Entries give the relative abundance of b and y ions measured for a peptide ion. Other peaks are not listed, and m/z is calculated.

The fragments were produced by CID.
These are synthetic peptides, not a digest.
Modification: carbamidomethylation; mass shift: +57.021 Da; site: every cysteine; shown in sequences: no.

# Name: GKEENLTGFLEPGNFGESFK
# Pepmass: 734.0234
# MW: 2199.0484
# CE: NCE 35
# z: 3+
Product m/z	intensity [%]	label
284.1423	1	y(5)++
294.1812	1	y(2)
315.1663	1	b(3)
336.1716	1	b(6)++
381.2133	3	y(3)
414.6980	1	y(7)++
415.2061	1	b(8)++
443.2087	1	y(8)++
444.2089	1	b(4)
488.7404	2	b(9)++
491.7351	100	y(9)++
510.2558	1	y(4)
545.2824	5	b(10)++
556.2563	6	y(10)++
558.2518	1	b(5)
567.2773	6	y(5)
609.8037	35	b(11)++
612.7984	2	y(11)++
658.3301	2	b(12)++
671.3359	3	b(6)
686.3326	3	y(12)++
686.8408	3	b(13)++
714.3457	4	y(6)
743.8622	1	b(14)++
765.3672	3	y(14)++
772.3835	2	b(7)
817.3965	3	b(15)++
821.9092	1	y(15)++
828.3887	3	y(7)
829.4050	3	b(8)
878.9307	1	y(16)++
885.4101	11	y(8)
910.4285	4	b(17)++
943.4520	1	y(17)++
953.9445	1	b(18)++
976.4734	6	b(9)
982.4629	65	y(9)
1007.9733	1	y(18)++
1027.4788	3	b(19)++
1089.5575	7	b(10)
1111.5055	9	y(10)
1218.6001	26	b(11)
1224.5895	1	y(11)
1315.6528	1	b(12)
1371.6580	1	y(12)
1372.6743	1	b(13)
1428.6794	1	y(13)
1529.7271	1	y(14)

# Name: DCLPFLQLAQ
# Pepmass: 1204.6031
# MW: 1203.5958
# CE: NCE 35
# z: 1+
Product m/z	intensity [%]	label
389.1489	1	b(3)
459.2562	3	y(4)
486.2017	7	b(4)
572.3402	3	y(5)
633.2701	3	b(5)
719.4086	1	y(6)
746.3542	15	b(6)
816.4614	41	y(7)
874.4128	25	b(7)
929.5455	14	y(8)
987.4968	60	b(8)
1058.5339	100	b(9)
1089.5762	3	y(9)

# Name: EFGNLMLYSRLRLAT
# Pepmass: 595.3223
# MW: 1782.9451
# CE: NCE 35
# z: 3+
Product m/z	intensity [%]	label
191.1026	1	y(2)
230.6475	1	y(4)++
277.1183	1	b(2)
287.1896	1	y(5)++
304.1867	1	y(3)
334.1397	1	b(3)
365.2401	2	y(6)++
448.1827	1	b(4)
460.2878	2	y(4)
561.2667	1	b(5)
573.3719	6	y(5)
606.2975	1	b(10)++
612.3501	100	y(10)++
668.8921	77	y(11)++
692.3073	1	b(6)
725.9136	7	y(12)++
729.4730	1	y(6)
754.4243	37	y(13)++
797.4321	1	b(13)++
805.3913	1	b(7)
816.5050	6	y(7)
827.9585	1	y(14)++
832.9507	2	b(14)++
968.4546	1	b(8)
979.5684	1	y(8)
1055.4867	1	b(9)
1092.6523	1	y(9)

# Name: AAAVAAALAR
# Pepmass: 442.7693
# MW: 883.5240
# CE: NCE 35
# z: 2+
Product m/z	intensity [%]	label
143.0815	7	b(2)
175.1190	5	y(1)
214.1186	18	b(3)
246.1561	30	y(2)
251.1608	1	y(5)++
286.6794	3	y(6)++
313.1870	42	b(4)
336.2136	2	y(7)++
359.2401	25	y(3)
371.7321	14	y(8)++
384.2242	34	b(5)
407.2507	1	y(9)++
430.2773	31	y(4)
455.2613	21	b(6)
501.3144	52	y(5)
526.2984	22	b(7)
572.3515	100	y(6)
639.3824	30	b(8)
671.4199	20	y(7)
710.4196	9	b(9)
742.4570	23	y(8)
813.4941	1	y(9)

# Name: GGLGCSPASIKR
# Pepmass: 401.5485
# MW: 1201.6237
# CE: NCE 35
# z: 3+
Product m/z	intensity [%]	label
115.0502	1	b(2)
152.1106	1	y(2)++
175.1190	1	y(1)
208.6526	1	y(3)++
228.1343	9	b(3)
252.1686	1	y(4)++
285.1557	6	b(4)
287.6872	1	y(5)++
303.2139	1	y(2)
336.2136	2	y(6)++
379.7296	20	y(7)++
416.2980	1	y(3)
445.1864	4	b(5)
459.7449	37	y(8)++
488.2556	100	y(9)++
503.3300	1	y(4)
532.2184	1	b(6)
544.7977	10	y(10)++
573.3084	1	y(11)++
574.3671	1	y(5)
629.2712	1	b(7)
671.4199	1	y(6)
700.3083	1	b(8)
758.4519	1	y(7)
900.4244	1	b(10)

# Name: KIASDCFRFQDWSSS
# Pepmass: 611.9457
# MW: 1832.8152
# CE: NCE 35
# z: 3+
Product m/z	intensity [%]	label
193.0819	4	y(2)
242.1863	1	b(2)
258.1448	1	b(5)++
280.1139	3	y(3)
313.2234	1	b(3)
338.1602	1	b(6)++
400.2554	1	b(4)
466.1932	4	y(4)
489.7449	5	b(8)++
515.2824	3	b(5)
563.2791	3	b(9)++
580.2620	2	y(9)++
581.2202	8	y(5)
627.3084	17	b(10)++
660.2773	1	y(10)++
675.3130	1	b(6)
684.8219	17	b(11)++
709.2787	1	y(6)
717.7908	1	y(11)++
777.8616	61	b(12)++
796.8254	2	y(13)++
821.3776	100	b(13)++
822.3815	18	b(7)
853.3674	3	y(14)++
856.3472	12	y(7)
864.8936	91	b(14)++
978.4825	1	b(8)
1012.4483	1	y(8)
1125.5510	1	b(9)

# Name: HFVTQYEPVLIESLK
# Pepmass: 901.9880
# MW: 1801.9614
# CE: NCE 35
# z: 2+
Product m/z	intensity [%]	label
260.1969	1	y(2)
285.1346	33	b(2)
347.2289	9	y(3)
384.2030	16	b(3)
401.2577	1	y(7)++
453.2112	1	b(7)++
476.2715	23	y(4)
485.2507	9	b(4)
501.7376	4	b(8)++
514.3054	3	y(9)++
551.2719	5	b(9)++
589.3555	18	y(5)
607.8138	15	b(10)++
613.3093	27	b(5)
664.3559	10	b(11)++
702.4396	20	y(6)
710.3901	5	y(12)++
728.8772	3	b(12)++
772.3932	3	b(13)++
776.3726	38	b(6)
801.5081	3	y(7)
828.9352	1	b(14)++
833.4586	12	y(14)++
898.5608	1	y(8)
905.4152	6	b(7)
1002.4680	2	b(8)
1027.6034	59	y(9)
1101.5364	18	b(9)
1190.6667	90	y(10)
1214.6205	26	b(10)
1318.7253	26	y(11)
1327.7045	25	b(11)
1419.7729	100	y(12)
1456.7471	16	b(12)
1518.8414	89	y(13)
1543.7792	3	b(13)
1656.8632	4	b(14)
1665.9098	9	y(14)

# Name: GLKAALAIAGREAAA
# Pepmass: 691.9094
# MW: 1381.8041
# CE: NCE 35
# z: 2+
Product m/z	intensity [%]	label
232.1292	1	y(3)
299.2078	1	b(3)
313.2052	1	b(7)++
323.1694	1	y(7)++
361.1718	1	y(4)
370.2449	3	b(4)
379.7114	1	y(8)++
405.2658	1	b(9)++
415.2299	1	y(9)++
441.2820	5	b(5)
507.2906	1	y(11)++
511.8271	4	b(11)++
517.2729	3	y(5)
554.3661	10	b(6)
574.2944	24	y(6)
576.3484	12	b(12)++
611.8669	43	b(13)++
625.4032	14	b(7)
645.3315	19	y(7)
647.3855	100	b(14)++
663.3986	2	y(14)++
738.4872	12	b(8)
758.4155	16	y(8)
809.5244	18	b(9)
829.4526	20	y(9)
866.5458	3	b(10)
942.5367	10	y(10)
1013.5738	8	y(11)
1022.6469	4	b(11)
1084.6110	8	y(12)
1151.6896	1	b(12)
1212.7059	1	y(13)
1222.7267	2	b(13)
1293.7638	1	b(14)

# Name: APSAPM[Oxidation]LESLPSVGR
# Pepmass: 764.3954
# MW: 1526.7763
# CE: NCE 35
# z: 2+
Product m/z	intensity [%]	label
232.1404	3	y(2)
256.1292	3	b(3)
327.1663	9	b(4)
331.2088	1	y(3)
358.2085	3	y(7)++
418.2408	3	y(4)
424.2191	1	b(5)
479.2718	1	y(9)++
515.2936	64	y(5)
552.7896	1	y(10)++
571.2545	2	b(6)
601.3159	100	y(11)++
628.3777	10	y(6)
636.8345	13	y(12)++
680.3505	1	y(13)++
684.3385	5	b(7)
715.4097	30	y(7)
728.8768	23	y(14)++
813.3811	10	b(8)
844.4523	20	y(8)
900.4131	4	b(9)
957.5364	15	y(9)
1013.4972	20	b(10)
1104.5718	5	y(10)
1110.5499	2	b(11)
1197.5820	1	b(12)
1201.6245	70	y(11)
1272.6616	6	y(12)
1296.6504	5	b(13)
1353.6719	1	b(14)
1359.6937	7	y(13)

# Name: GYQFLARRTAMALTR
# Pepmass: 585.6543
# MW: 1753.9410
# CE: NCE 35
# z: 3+
Product m/z	intensity [%]	label
175.1190	11	y(1)
195.1290	1	y(3)++
221.0921	11	b(2)
276.1666	5	y(2)
296.1678	2	y(5)++
349.1506	15	b(3)
382.2102	1	y(7)++
389.2507	13	y(3)
460.2607	50	y(8)++
460.2878	50	y(4)
496.2191	10	b(4)
496.7749	42	b(8)++
538.3113	6	y(9)++
547.2987	9	b(9)++
573.8298	26	y(10)++
591.3283	23	y(5)
609.3031	10	b(5)
630.3719	8	y(11)++
648.3375	14	b(11)++
662.3654	34	y(6)
680.3402	2	b(6)
683.8561	46	b(12)++
703.9061	17	y(12)++
740.3981	97	b(13)++
763.4131	44	y(7)
767.9354	16	y(13)++
790.9219	100	b(14)++
836.4413	8	b(7)
849.4670	1	y(14)++
919.5142	1	y(8)
992.5425	1	b(8)
1146.6525	1	y(10)
1164.6272	1	b(10)
1295.6677	1	b(11)
1366.7048	1	b(12)

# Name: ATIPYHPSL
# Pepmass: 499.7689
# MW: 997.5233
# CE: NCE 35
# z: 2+
Product m/z	intensity [%]	label
173.0921	3	b(2)
219.1339	1	y(2)
227.1264	1	y(4)++
286.1761	4	b(3)
316.1867	2	y(3)
342.1792	1	b(6)++
357.1845	4	y(6)++
383.2289	1	b(4)
390.7056	1	b(7)++
413.7265	30	y(7)++
434.2216	3	b(8)++
453.2456	2	y(4)
464.2504	2	y(8)++
546.2922	1	b(5)
616.3090	1	y(5)
683.3511	2	b(6)
713.3617	100	y(6)
780.4039	1	b(7)
826.4457	10	y(7)
867.4359	1	b(8)
927.4935	1	y(8)

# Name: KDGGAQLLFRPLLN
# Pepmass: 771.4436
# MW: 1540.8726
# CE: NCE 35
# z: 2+
Product m/z	intensity [%]	label
244.1292	7	b(2)
246.1448	3	y(2)
301.1506	4	b(3)
358.1721	3	b(4)
359.2289	1	y(3)
392.2216	1	b(8)++
429.2092	9	b(5)
456.2816	24	y(4)
493.3133	2	y(8)++
543.8063	7	b(10)++
557.2678	13	b(6)
557.3426	13	y(9)++
592.3328	7	b(11)++
612.3828	53	y(5)
621.3719	3	y(11)++
648.8748	31	b(12)++
670.3519	34	b(7)
705.4168	100	b(13)++
707.3961	12	y(13)++
759.4512	59	y(6)
783.4359	21	b(8)
872.5353	71	y(7)
930.5043	29	b(9)
985.6193	46	y(8)
1086.6055	52	b(10)
1113.6779	23	y(9)
1183.6582	2	b(11)
1184.7150	8	y(10)
1241.7365	6	y(11)
1296.7423	3	b(12)
1298.7579	35	y(12)
1409.8263	2	b(13)
1413.7849	28	y(13)

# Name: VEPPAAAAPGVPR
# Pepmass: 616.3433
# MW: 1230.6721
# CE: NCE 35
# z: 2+
Product m/z	intensity [%]	label
175.1190	1	y(1)
229.1183	1	b(2)
272.1717	1	y(2)
326.1711	1	b(3)
371.2401	1	y(3)
423.2238	1	b(4)
428.2616	1	y(4)
494.2609	1	b(5)
502.2878	100	y(11)++
525.3143	2	y(5)
565.2980	1	b(6)
596.3515	1	y(6)
636.3351	1	b(7)
667.3886	1	y(7)
707.3723	2	b(8)
738.4257	1	y(8)
804.4250	1	b(9)
809.4628	1	y(9)
861.4465	1	b(10)
906.5156	1	y(10)
960.5149	1	b(11)
1003.5684	2	y(11)
1057.5676	1	b(12)

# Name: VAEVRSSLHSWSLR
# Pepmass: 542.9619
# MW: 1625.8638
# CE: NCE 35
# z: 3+
Product m/z	intensity [%]	label
171.1128	5	b(2)
175.1190	5	y(1)
188.1212	1	y(3)++
278.1661	1	b(5)++
281.1608	1	y(4)++
288.2030	3	y(2)
300.1554	2	b(3)
324.6768	2	y(5)++
365.1981	2	b(7)++
375.2350	12	y(3)
393.2063	19	y(6)++
399.2238	4	b(4)
421.7402	2	b(8)++
449.7483	4	y(7)++
490.2696	30	b(9)++
493.2643	3	y(8)++
533.7856	40	b(10)++
555.3250	3	b(5)
561.3143	34	y(4)
614.8309	5	y(10)++
626.8253	4	b(11)++
642.3569	5	b(6)
648.3464	100	y(5)
664.3651	25	y(11)++
670.3413	7	b(12)++
728.8864	55	y(12)++
729.3890	53	b(7)
764.4050	70	y(13)++
785.4053	11	y(6)
842.4730	60	b(8)
898.4894	1	y(7)
979.5320	2	b(9)
985.5214	1	y(8)
1066.5640	1	b(10)
1072.5535	1	y(9)
1228.6545	1	y(10)